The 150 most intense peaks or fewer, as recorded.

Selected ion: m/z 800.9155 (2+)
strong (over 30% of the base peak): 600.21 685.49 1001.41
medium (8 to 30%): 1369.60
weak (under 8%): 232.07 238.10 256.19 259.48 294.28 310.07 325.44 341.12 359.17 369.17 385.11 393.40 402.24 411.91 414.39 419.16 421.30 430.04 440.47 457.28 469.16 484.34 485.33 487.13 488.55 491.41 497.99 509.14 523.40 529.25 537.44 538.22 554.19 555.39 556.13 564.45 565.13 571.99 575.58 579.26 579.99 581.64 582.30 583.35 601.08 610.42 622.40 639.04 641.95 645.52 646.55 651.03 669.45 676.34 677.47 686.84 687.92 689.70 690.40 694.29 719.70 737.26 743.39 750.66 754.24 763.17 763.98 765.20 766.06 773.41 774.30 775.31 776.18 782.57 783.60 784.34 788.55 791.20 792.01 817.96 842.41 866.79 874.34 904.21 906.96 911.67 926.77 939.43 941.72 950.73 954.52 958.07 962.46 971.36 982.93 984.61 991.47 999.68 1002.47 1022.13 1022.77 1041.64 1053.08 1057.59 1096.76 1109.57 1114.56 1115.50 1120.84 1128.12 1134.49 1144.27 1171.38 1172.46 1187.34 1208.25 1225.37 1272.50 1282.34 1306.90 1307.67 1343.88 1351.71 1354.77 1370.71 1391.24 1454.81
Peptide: AC[+57.0215]PTGIPLPDWVFK
Confidence in the match: secure
Not ruled out: n/a
Modifications: carbamidomethylation on C2 | Elemental formula: C76H113N17O19S | Share of listed intensity explained: 78% | Bond coverage: 5 of 13 | Precursor neutral mass: 1599.816 Da | Order taken from the database: A1-C2, P3-T4, P7-L8, P9-K14
What each peak is:
  791.20 y6
  1001.41 y8
  1114.56 y9
  1171.38 y10
  1369.60 y12
  685.49 y12++
  600.21 b6
  582.30 b6-H2O
  571.99 a6
  583.35 b6-H2O isotope
  601.08 b6 isotope
  1002.47 y8 isotope
  1115.50 y9 isotope
  1172.46 y10 isotope
  1370.71 y12 isotope

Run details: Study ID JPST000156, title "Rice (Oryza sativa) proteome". Taxon: Oryza sativa. Enzyme used for proteolysis: trypsin. For these measurements the instrument was LTQ Orbitrap. Fragment m/z values are accurate only to about 0.5.